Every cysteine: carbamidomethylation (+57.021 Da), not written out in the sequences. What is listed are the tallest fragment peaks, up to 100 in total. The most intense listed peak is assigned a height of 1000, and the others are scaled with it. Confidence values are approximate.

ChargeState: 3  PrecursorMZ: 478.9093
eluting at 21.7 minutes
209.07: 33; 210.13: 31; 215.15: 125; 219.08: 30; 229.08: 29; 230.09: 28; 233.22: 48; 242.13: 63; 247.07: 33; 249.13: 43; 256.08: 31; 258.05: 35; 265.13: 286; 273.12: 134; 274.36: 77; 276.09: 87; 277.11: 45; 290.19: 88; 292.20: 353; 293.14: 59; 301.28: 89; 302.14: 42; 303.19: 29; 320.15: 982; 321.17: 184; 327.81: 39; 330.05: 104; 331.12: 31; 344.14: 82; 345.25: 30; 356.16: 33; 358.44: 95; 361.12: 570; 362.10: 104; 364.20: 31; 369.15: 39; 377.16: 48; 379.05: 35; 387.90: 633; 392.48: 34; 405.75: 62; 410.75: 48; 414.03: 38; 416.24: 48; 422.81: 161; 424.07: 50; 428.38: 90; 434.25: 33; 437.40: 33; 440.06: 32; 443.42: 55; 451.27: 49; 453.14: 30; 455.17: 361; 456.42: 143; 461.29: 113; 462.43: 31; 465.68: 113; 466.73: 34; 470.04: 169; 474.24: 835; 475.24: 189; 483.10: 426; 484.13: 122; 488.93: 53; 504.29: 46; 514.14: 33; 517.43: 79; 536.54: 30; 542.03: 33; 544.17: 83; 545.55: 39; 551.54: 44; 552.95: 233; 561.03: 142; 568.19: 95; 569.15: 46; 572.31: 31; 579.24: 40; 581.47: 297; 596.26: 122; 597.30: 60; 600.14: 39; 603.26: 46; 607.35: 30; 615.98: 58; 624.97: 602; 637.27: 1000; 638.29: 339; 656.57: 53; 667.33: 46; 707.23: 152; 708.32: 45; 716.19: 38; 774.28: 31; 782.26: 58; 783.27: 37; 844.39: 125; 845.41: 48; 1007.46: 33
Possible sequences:
1. DASGPYHYQLRK	good
Modifications: none
Precursor mass error: +0.6 ppm
Matched intensity: 20%
Backbone bonds with an ion: 8 of 11
Protein's organism: Bacillus subtilis
Stretches of unproven order: D1-A2, L10-K12
What each peak is: y9^3+ (387.90), y3 (416.24), y6^2+ (422.81), y4 (544.17), y8^2+ (552.95), y9^2+ (581.47), y10^2+ (624.97), y5 (707.23), y5 13C (708.32), y6 (844.39), y6 13C (845.41), y7 (1007.46)

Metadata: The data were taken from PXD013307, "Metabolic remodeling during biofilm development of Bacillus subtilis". The analysed material came from Bacillus subtilis subsp. subtilis NCIB 3610 = ATCC 6051 = DSM 10. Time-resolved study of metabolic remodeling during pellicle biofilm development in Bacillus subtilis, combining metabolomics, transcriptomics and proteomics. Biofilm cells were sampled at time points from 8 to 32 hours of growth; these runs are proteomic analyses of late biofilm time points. Sample conditions: strain: NCIB 3610; material: pellicle biofilm cells; time: 32 h. Protease used: trypsin. How were the ions fragmented? By HCD. Low-resolution MS/MS; allow 0.5 m/z on fragment masses.